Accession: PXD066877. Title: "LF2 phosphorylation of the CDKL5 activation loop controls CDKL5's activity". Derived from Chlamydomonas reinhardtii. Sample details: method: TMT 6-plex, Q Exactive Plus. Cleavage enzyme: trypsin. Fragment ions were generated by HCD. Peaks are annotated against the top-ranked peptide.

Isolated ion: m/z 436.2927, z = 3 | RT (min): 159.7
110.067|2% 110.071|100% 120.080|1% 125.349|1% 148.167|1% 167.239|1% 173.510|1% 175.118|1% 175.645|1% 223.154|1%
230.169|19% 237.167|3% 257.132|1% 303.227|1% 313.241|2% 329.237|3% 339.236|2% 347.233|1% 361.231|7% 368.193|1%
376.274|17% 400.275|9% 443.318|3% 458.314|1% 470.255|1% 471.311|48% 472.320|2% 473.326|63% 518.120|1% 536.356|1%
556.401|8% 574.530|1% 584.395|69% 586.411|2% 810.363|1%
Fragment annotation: y1 = 376.274; y2 = 473.326; y2++ = 237.167; y3 = 586.411; b1 = 329.237; b2 = 400.275; b3 = 471.311; b4 = 584.395; b5++ = 361.231; a3 = 443.318; a4 = 556.401; H immonium = 110.071; whole tag = 230.169
Hits:
1. [TMT6plex]-VAALHLPK[TMT6plex], 0.99
Modified residues: a TMT 6/10/11-plex tag on the N-terminus and a TMT 6/10/11-plex tag on K8
Elemental formula: C56[13C]8H109N13[15N]2O13
Theoretical neutral mass: 1305.8538 Da
Precursor error: +1.9 ppm
Bonds covered: 7 of 7
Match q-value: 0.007
Protein: Adenosylhomocysteinase (CHLRE_03g204250v5, A8IXE0)
Residues: 445-452
Neutral mass: 1305.856 Da
Order taken from the database: none